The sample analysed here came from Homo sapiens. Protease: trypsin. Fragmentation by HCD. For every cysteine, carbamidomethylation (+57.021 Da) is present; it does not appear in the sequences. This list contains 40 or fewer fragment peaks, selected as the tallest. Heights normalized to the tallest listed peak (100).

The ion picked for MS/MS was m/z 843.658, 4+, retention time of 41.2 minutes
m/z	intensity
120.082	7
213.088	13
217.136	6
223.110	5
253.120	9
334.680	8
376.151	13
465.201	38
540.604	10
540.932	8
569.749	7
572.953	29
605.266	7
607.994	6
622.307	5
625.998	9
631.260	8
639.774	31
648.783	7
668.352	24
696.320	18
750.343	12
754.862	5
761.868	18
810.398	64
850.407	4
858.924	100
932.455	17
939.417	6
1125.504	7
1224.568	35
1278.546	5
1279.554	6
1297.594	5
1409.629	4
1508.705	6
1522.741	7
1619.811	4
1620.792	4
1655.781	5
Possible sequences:
1. VANEESEHNQASIVFPPPGASEENGLPHTSAR	0.90
Modified residues: none
Calculated monoisotopic mass: 3370.5814 Da
Source protein: Short transient receptor potential channel 4-associated protein (TRPC4AP, Q8TEL6)
Protein positions: 341-372
Precursor neutral mass: 3370.603 Da
Fragment ions: Imm-F (120.08), y6(2+) (334.68), y16(3+) (540.60), b10(2+) (569.75), y17(3+) (572.95), b11(2+) (605.27), b12-H2O(2+) (639.77), b12(2+) (648.78), y6 (668.35), b13-H2O(2+) (696.32), b14(2+) (754.86), y15(2+) (761.87), y16(2+) (810.40), y17-NH3(2+) (850.41), y17(2+) (858.92), y18(2+) (932.46), b12-H2O (1278.55), b12-H2O 13C (1279.55), b13 (1409.63), b14 (1508.71), y15 (1522.74), y16 (1619.81), b15 (1655.78)